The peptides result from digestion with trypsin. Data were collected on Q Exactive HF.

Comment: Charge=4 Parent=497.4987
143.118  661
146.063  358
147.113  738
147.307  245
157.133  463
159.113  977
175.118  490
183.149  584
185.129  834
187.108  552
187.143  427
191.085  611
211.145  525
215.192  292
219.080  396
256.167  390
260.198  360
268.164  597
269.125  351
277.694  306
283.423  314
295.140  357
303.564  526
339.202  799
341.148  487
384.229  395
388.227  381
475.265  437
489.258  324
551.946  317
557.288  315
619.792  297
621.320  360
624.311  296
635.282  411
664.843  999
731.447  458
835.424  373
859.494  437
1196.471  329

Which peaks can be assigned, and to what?
y1 147.113
y2 260.198
y6 731.447
y8 859.494
y12^2 621.320
y13^2 664.843
y14^3 489.258
y16^2 835.424
y16^3 557.288
b2 219.080
a2 191.085

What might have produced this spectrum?
MSVFGHSMGGHGALIC[Propionamide]ALK
Assignment confidence: 99%